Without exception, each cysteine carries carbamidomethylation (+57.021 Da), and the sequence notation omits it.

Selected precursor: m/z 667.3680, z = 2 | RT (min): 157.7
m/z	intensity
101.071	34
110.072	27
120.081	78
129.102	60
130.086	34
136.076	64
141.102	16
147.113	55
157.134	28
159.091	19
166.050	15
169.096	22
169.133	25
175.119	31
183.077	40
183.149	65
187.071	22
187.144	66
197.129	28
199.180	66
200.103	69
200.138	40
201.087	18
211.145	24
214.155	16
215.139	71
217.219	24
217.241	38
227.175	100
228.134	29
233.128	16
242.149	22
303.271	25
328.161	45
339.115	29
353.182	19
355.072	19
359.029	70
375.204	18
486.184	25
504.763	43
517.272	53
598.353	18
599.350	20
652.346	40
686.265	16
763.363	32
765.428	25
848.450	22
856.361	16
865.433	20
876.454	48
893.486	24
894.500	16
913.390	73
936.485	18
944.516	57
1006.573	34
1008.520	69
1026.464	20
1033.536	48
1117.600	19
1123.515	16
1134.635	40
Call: AQQLQIFNLMK
Conf.: 99%
Formula: C60H100N16O16S
Error: -0.7 ppm
Intensity explained: 29%
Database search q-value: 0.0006
From protein: Regulator of G-protein signaling 14 (RGS14, O43566)
Position in protein: 157-167
Protein's organism: Homo sapiens
Precursor neutral mass: 1332.721 Da
Fragment annotation:
* 101.071 = imm Q
* 120.081 = imm F
* 129.102 = y1-H2O
* 130.086 = y1-NH3
* 147.113 = y1
* 183.077 = b2-NH3
* 200.103 = b2
* 328.161 = b3
* 375.204 = int. IFN
* 652.346 = y5
* 765.428 = y6
* 876.454 = y7-NH3
* 893.486 = y7
* 1006.573 = y8
* 1117.600 = y9-NH3
* 1134.635 = y9

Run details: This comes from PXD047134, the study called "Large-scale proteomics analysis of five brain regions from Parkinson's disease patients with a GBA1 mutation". The sample was prepared from Homo sapiens. Non-targeted proteomics of post-mortem brain tissue from Parkinson's disease patients with a GBA1 mutation, idiopathic Parkinson's disease patients and matched controls. The study asks how protein levels and pathways differ between these groups across five brain regions. The sample: material: brain tissue; clinical group: idiopathic Parkinson's disease. The proteins underwent trypsin digestion. The measurements used Q Exactive HF as the mass spectrometer and HCD for fragmentation.